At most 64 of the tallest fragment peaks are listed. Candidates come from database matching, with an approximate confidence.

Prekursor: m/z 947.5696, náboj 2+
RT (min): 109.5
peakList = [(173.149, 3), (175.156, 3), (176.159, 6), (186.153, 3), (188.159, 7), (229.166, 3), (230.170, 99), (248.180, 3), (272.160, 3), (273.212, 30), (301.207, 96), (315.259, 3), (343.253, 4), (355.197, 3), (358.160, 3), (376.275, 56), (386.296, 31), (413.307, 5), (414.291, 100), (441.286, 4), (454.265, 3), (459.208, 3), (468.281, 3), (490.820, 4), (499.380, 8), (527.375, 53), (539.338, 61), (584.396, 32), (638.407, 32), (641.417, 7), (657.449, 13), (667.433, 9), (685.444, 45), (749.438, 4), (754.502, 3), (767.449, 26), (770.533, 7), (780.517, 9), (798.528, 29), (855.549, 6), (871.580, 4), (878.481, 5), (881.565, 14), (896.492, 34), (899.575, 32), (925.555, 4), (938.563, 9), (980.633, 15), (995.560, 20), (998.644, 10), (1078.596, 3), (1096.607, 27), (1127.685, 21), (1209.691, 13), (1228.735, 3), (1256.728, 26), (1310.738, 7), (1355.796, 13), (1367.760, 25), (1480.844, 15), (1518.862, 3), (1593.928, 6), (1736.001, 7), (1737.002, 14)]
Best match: (tmt)-AILGTLTVEEVYK(tmt), probability 99%
Chemical formula: C82[13C]8H150N16[15N]2O25
Theoretical neutral mass: 1893.1229 Da
Matched intensity: 92%
Protein: Flotillin-2 (Flo2, O61492)
Position in protein: 126-138
Observed mass: 1893.125 Da
Explained peaks: whole tag 230.170 | int LGT 272.160 | a1 273.212 | b1 301.207 | int VEE 358.160 | y1 376.275 | a2 386.296 | b2 414.291 | int TVEE 459.208 | a3 499.380 | b3 527.375 | y2 539.338 | b4 584.396 | y3 638.407 | a5 657.449 | b5-H2O 667.433 | b5 685.444 | y4-H2O 749.438 | y4 767.449 | a6 770.533 | b6-H2O 780.517 | b6 798.528 | a7 871.580 | y5-H2O 878.481 | b7-H2O 881.565 | y5 896.492 | b7 899.575 | parent-H2O²⁺ 938.563 | b8-H2O 980.633 | y6 995.560 | b8 998.644 | y7-H2O 1078.596 | y7 1096.607 | b9 1127.685 | y8 1209.691 | a10 1228.735 | b10 1256.728 | y9 1310.738 | b11 1355.796 | y10 1367.760 | y11 1480.844 | b12 1518.862 | y12 1593.928

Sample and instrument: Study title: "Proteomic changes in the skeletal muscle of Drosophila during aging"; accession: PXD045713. Sample organism: Drosophila melanogaster. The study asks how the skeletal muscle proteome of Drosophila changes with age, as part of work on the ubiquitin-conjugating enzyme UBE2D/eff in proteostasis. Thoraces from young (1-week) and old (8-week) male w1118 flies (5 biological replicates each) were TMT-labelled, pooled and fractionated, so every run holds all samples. Conditions of this sample: run type: fraction series; strain: w1118; material: thorax (skeletal muscle), male; mixed conditions: age 1 week and 8 weeks; fraction: 6. Digestion: trypsin. Peptides were fragmented with HCD and the spectra were recorded on Orbitrap Fusion.